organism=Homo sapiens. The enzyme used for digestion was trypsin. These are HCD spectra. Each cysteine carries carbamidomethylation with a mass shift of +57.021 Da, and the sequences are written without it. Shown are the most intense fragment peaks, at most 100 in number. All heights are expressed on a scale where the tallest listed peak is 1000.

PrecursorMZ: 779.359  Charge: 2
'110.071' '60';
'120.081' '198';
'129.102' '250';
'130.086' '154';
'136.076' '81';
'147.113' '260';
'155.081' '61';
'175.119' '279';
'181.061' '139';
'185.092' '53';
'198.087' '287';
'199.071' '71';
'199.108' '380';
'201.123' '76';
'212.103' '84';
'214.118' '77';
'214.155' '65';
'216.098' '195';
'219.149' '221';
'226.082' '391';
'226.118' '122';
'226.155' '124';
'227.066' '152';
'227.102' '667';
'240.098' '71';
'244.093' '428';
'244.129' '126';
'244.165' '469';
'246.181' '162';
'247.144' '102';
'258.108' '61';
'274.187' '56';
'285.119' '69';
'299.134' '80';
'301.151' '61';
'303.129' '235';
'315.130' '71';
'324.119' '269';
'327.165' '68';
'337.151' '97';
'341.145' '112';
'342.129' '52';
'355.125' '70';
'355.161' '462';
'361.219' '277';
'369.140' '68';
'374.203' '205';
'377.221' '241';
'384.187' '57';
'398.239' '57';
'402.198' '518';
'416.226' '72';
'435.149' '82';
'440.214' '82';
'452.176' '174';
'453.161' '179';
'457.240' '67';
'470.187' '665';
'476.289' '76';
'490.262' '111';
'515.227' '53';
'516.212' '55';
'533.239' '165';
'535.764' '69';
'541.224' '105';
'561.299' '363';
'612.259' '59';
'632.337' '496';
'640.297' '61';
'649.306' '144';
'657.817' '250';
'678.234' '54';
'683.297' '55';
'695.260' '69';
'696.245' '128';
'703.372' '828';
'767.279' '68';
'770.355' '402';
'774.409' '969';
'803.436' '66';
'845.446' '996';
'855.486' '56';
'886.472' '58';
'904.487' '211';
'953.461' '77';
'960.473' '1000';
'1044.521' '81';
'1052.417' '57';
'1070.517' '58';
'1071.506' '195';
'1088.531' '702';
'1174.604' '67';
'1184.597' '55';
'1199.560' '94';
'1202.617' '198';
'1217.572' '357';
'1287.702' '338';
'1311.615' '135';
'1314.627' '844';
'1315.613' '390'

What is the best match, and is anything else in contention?
QDPEQDAAAAAESVR
Est. probability: 0.99
Next best: nothing close

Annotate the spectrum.
y1+ = 175.119, int. PE-CO = 199.108, int. AAA = 214.118, a2+ = 216.098, b2-H2O+ = 226.082, b2-NH3+ = 227.066, int. PE = 227.102, int. EQ-H2O = 240.098, b2+ = 244.093, int. EQ = 258.108, y2+ = 274.187, int. QDA = 315.130, b3-NH3+ = 324.119, int. PEQ-H2O = 337.151, b3+ = 341.145, int. DPE = 342.129, int. PEQ = 355.161, y3+ = 361.219, b4-H2O+ = 452.176, b4-NH3+ = 453.161, b4+ = 470.187, y4+ = 490.262, y11-H2O++ = 535.764, int. PEQDA = 541.224, y5+ = 561.299, int. PEQDAA = 612.259, y6+ = 632.337, y13-NH3++ = 649.306, y13++ = 657.817, b6-H2O+ = 695.260, b6-NH3+ = 696.245, y7+ = 703.372, b7-NH3+ = 767.279, p-H2O++ = 770.355, y8+ = 774.409, y9+ = 845.446, y10+ = 960.473, y11-H2O+ = 1070.517, y11-NH3+ = 1071.506, y11+ = 1088.531, y12-H2O+ = 1199.560, y12+ = 1217.572, y13+ = 1314.627

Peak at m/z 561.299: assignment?
m/z 561.299, ion y5+, the last 5 residues (AESVR), charge 1+.